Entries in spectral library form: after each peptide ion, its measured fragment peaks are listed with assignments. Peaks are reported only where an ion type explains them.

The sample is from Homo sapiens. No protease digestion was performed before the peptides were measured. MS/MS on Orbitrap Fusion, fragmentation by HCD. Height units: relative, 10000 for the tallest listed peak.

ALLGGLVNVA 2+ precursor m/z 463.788
86.096 : 10000 imm L/I
87.055 : 924 imm N
90.055 : 1161 y1
157.134 : 2808 a2
185.129 : 2150 b2
189.124 : 1056 y2
228.135 : 1429 internal LGG
313.188 : 2413 internal VNV
327.203 : 629 internal LVN
341.219 : 543 internal LLGG
412.256 : 757 b5
455.274 : 889 precursor-NH3^2
497.345 : 617 a6
498.293 : 474 y5-NH3
525.340 : 1110 b6
624.409 : 803 b7
721.426 : 517 b8-NH3
738.451 : 3687 b8
742.445 : 503 y8
837.519 : 863 b9
Certainty: 95%

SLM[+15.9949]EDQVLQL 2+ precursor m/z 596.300
86.096 : 9404 imm L/I
101.071 : 2303 imm Q
132.102 : 4004 y1
173.128 : 2051 a2
201.123 : 1580 b2
242.150 : 8345 y2-H2O
243.134 : 4167 y2-NH3
260.160 : 5571 y2
277.085 : 1650 internal M[+15.9949]E
348.159 : 1191 b3
356.218 : 1013 y3-NH3
373.244 : 2225 y3
392.112 : 1788 internal M[+15.9949]ED
472.312 : 1121 y4
477.202 : 1165 b4
520.171 : 1213 internal M[+15.9949]EDQ
574.217 : 654 b5-H2O
587.297 : 761 precursor-H2O^2
592.229 : 1473 b5
702.274 : 1210 b6-H2O
720.286 : 4363 b6
755.357 : 713 b7-CH4SO
801.344 : 1920 b7-H2O
819.355 : 10000 b7
914.428 : 1317 b8-H2O
932.438 : 5967 b8
1060.497 : 1746 b9
Certainty: 99%

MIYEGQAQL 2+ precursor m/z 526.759
84.044 : 7383 imm E-H2O
86.096 : 9785 imm L/I
101.071 : 4546 imm Q
104.053 : 2258 imm M
132.102 : 8374 y1
136.076 : 4189 imm Y
186.087 : 1938 internal GQ
200.103 : 3564 internal QA
217.137 : 10000 a2
242.150 : 3000 y2-H2O
243.134 : 3801 y2-NH3
245.132 : 5132 b2
257.125 : 781 internal GQA
260.161 : 2524 y2
265.119 : 1835 internal YE-CO
293.114 : 3491 internal YE
297.120 : 1422 internal EGQ-H2O
314.172 : 1786 y3-NH3
315.130 : 948 internal EGQ
331.198 : 2223 y3
350.135 : 1444 internal YEG
385.184 : 583 internal GQAQ
408.196 : 2419 b3
478.194 : 1366 internal YEGQ
509.243 : 812 a4
516.278 : 1072 y5
517.755 : 1488 precursor-H2O^2
518.250 : 1882 precursor-NH3^2
537.239 : 3005 b4
594.260 : 951 b5
645.320 : 791 y6
694.324 : 682 a6
705.294 : 569 b6-NH3
722.318 : 7383 b6
776.330 : 792 b7-NH3
793.355 : 5186 b7
808.384 : 2727 y7
904.390 : 955 b8-NH3
921.414 : 7070 b8
Certainty: 99%